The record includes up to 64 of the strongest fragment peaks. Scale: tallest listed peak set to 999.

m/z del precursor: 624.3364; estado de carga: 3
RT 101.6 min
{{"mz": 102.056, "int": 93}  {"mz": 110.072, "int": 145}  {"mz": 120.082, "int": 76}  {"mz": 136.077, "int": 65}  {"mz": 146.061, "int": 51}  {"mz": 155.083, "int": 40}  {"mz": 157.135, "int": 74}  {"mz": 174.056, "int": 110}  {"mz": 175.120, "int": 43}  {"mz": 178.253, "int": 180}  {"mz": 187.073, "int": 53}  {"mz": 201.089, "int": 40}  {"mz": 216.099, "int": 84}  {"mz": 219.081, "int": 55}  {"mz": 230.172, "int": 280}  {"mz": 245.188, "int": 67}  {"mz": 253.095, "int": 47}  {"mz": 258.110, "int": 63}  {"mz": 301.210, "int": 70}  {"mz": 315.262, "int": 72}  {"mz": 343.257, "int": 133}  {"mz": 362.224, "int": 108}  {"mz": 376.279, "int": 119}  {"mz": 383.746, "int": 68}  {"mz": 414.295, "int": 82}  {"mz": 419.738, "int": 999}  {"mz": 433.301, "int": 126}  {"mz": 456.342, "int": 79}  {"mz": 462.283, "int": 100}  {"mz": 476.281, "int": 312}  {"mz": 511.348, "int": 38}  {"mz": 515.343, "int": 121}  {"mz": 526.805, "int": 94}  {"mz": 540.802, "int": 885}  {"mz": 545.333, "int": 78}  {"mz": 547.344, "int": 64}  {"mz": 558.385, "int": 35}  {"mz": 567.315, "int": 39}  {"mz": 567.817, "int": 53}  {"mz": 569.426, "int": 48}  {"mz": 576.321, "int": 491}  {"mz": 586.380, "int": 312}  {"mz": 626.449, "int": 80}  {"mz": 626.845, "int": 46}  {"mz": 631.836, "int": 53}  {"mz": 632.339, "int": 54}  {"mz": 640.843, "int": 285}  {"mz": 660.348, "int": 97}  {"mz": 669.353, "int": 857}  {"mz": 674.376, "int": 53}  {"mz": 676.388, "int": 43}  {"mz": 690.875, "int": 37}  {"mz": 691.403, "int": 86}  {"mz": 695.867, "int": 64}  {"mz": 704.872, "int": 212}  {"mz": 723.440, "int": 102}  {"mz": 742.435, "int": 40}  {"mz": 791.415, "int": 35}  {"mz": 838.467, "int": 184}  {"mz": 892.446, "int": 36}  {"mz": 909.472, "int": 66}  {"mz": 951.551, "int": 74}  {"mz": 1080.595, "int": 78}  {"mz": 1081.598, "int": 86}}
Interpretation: [TMT6plex]-AITAHDLEAEGAM[Oxidation]ALL
Posterior probability: 0.99
Molecular formula: C78[13C]4H136N19[15N]O27S
Calculated mass: 1869.9709 Da
Explained intensity: 74%
Cleavages seen: 13 of 15
Protein: Formate--tetrahydrofolate ligase 1 (fhs1, Q251P8)
Location: 232-247
Termini: one end was not made by the enzyme
Order not shown by the fragments: M13-A14
Annotated peaks:
| m/z | ion |
|---|---|
| 419.738 | b6^2+ |
| 540.802 | b8^2+ |
| 669.353 | b11^2+ |
| 576.321 | b9^2+ |
| 476.281 | b7^2+ |
| 586.380 | b4 |
| 640.843 | b10^2+ |
| 230.172 | intact tag |
| 704.872 | b12^2+ |
| 838.467 | b6 |
| 110.072 | immonium H |
| 515.343 | b3 |
| 362.224 | b5^2+ |
| 723.440 | b5 |
| 660.348 | b11-H2O^2+ |
| 102.056 | immonium E |
| 1081.598 | b8 isotope |
| 414.295 | b2 |
| 1080.595 | b8 |
| 951.551 | b7 |
| 301.210 | b1 |
| 245.188 | y2 |
| 695.867 | b12-H2O^2+ |
| 258.110 | internal-AEG |
| 219.081 | internal-AM[Oxidation] |
| 632.339 | b10-H2O^2+ isotope |
| 187.073 | internal-EG |
| 631.836 | b10-H2O^2+ |
| 567.817 | b9-H2O^2+ isotope |
| 253.095 | internal-HD |
| 201.089 | internal-EA |
| 567.315 | b9-H2O^2+ |
| 558.385 | a4 |

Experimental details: The analysed material came from Desulfitobacterium hafniense DCB-2. Conditions of this sample: strain: DCB-2; material: cells; extract: OFF-Gel peptide fraction; fraction: 01. Peptides were produced with trypsin as the protease. How were the spectra acquired? On Orbitrap Fusion Lumos, using HCD.